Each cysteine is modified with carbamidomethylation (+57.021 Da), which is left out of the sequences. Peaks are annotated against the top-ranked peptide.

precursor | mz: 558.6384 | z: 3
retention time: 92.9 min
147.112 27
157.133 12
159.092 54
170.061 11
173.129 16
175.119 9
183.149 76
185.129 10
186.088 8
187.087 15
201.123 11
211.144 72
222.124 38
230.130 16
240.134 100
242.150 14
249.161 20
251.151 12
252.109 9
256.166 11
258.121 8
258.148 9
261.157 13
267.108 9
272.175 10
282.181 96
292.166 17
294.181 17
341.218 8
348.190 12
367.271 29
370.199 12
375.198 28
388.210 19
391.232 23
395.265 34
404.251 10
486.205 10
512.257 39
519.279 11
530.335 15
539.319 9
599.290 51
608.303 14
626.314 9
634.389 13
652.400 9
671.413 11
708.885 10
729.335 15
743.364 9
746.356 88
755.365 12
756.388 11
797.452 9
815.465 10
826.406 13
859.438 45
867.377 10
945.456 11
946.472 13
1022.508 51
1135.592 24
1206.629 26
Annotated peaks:
147.112: y1
240.134: b2-H2O
258.148: b2
261.157: y2
282.181: int PLA
348.190: int ALY
375.198: y3
395.265: int PLAL
512.257: y4
539.319: b5
599.290: y5
634.389: b6-H2O
652.400: b6
671.413: int PLALYI
708.885: y12++
729.335: y6-NH3
746.356: y6
797.452: b7-H2O
815.465: b7
859.438: y7
1022.508: y8
1135.592: y9
1206.629: y10
Candidates:
#1 EKPLALYIFSHNNK (0.99)
PTMs: none
Molecular formula: C78H120N20O21
Theoretical neutral mass: 1672.8937 Da
Error: -0.2 ppm
Intensity explained: 51%
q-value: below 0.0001
Protein: Aldehyde dehydrogenase family 3 member A2 (Aldh3a2, P30839)
Position in protein: 356-369
Observed mass: 1672.893 Da

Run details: Derived from Rattus norvegicus. Recorded for this sample: strain: Sprague-Dawley; material: liver; treatment: none (standard diet alone); dose: 0 mg/kg body weight; medium: standard diet; time: 12 weeks. Peptides were generated by digestion with trypsin. Spectra were recorded on Q Exactive using HCD fragmentation.